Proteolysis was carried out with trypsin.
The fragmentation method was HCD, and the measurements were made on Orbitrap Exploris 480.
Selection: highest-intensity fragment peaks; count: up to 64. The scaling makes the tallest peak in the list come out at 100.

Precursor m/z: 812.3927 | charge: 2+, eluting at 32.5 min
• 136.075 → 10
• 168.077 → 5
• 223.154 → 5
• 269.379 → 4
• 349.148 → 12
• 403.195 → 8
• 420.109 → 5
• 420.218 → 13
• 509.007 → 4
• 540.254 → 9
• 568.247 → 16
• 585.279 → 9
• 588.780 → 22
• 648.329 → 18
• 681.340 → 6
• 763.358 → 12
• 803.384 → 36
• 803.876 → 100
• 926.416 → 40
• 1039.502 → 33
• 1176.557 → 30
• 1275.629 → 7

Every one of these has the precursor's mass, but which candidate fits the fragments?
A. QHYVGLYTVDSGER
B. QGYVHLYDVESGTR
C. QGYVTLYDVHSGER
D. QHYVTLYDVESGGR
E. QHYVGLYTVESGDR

It is B, QGYVHLYDVESGTR. How many b and y ions does each candidate match? 6 for A, 10 for B, 6 for C, 0 for D and 4 for E.

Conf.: 0.99
Annotated peaks:
ion	m/z
imm Y	136.075
b2-H2O	168.077
b3	349.148
y4-NH3	403.195
y4	420.218
b5-NH3	568.247
b5	585.279
y10 2+	588.780
y6	648.329
b6-NH3	681.340
y7	763.358
prec-H2O 2+	803.384
prec-NH3 2+	803.876
y8	926.416
y9	1039.502
y10	1176.557
y11	1275.629